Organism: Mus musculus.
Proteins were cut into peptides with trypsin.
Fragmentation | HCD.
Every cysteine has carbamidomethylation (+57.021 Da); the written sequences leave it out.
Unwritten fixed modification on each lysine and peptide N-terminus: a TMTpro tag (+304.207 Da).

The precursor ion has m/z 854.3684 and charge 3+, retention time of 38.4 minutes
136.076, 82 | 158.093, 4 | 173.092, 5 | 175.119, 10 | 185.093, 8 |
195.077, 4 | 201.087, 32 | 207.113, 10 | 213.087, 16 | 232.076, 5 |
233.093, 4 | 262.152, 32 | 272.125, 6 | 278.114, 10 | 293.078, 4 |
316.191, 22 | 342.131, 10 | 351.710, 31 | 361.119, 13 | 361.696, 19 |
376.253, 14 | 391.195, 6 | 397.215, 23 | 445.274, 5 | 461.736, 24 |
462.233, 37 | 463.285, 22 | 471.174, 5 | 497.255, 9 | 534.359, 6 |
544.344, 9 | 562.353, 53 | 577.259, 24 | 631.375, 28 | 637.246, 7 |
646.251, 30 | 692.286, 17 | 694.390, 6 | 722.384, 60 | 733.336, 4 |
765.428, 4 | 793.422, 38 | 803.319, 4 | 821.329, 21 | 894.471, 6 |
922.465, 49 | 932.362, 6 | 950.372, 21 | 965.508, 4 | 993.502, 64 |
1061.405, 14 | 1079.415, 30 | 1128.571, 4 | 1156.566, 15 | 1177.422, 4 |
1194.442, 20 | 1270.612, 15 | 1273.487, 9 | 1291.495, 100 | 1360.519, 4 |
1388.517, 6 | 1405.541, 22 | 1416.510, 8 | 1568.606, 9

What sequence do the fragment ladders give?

The precursor, m/z 854.3684 with charge state 3+, has neutral mass 2560.083 Da.

y series read C-terminus first; origin at water plus a proton (19.018):
y1 175.119: +156.101 = R
y2 262.152: +87.033 = S
y3 391.195: +129.043 = E
y4 462.233: +71.038 = A
y5 577.259: +115.026 = D
y6 692.286: +115.027 = D
y7 821.329: +129.043 = E
y8 950.372: +129.043 = E
y9 1079.415: +129.043 = E
y10 1194.442: +115.027 = D
y11 1291.495: +97.053 = P
y12 1405.541: +114.046 = N
y13 1568.606: +163.065 = Y
The whole peptide (MH+) lies 992.48 above the last y ion, matching residues not identified by this step

b ladder as read from the N-terminus, with a proton (1.007) as the base:
b1 376.253: +375.246 = A with the terminal +304.21
b2 463.285: +87.032 = S
b3 562.353: +99.068 = V
b4 722.384: +160.031 = C(+57.02)
b5 793.422: +71.038 = A
b6 922.465: +129.043 = E
b7 993.502: +71.037 = A
b8 1156.566: +163.064 = Y
b9 1270.612: +114.046 = N

The peptide ASVCAEAYNPDEEEDDAESR is the match, with a theoretical mass of 2560.083 Da.

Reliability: 0.99
Assignments:
136.08 → imm. Y
158.09 → y1-NH3
173.09 → internal-AE-CO
175.12 → y1
185.09 → internal-PD-CO
201.09 → internal-AE
213.09 → internal-PD
232.08 → internal-CA
262.15 → y2
272.13 → internal-AEA
278.11 → internal-YN
342.13 → internal-PDE
361.12 → internal-CAE
376.25 → b1
391.20 → y3
445.27 → b2-H2O
462.23 → y4
463.29 → b2
471.17 → internal-PDEE
534.36 → a3
544.34 → b3-H2O
562.35 → b3
577.26 → y5
637.25 → y11-H2O++
646.25 → y11++
692.29 → y6
694.39 → a4
722.38 → b4
765.43 → a5
793.42 → b5
803.32 → y7-H2O
821.33 → y7
894.47 → a6
922.47 → b6
932.36 → y8-H2O
950.37 → y8
965.51 → a7
993.50 → b7
1061.41 → y9-H2O
1079.42 → y9
1128.57 → a8
1156.57 → b8
1177.42 → y10-NH3
1194.44 → y10
1270.61 → b9
1273.49 → y11-H2O
1291.50 → y11
1388.52 → y12-NH3
1405.54 → y12
1568.61 → y13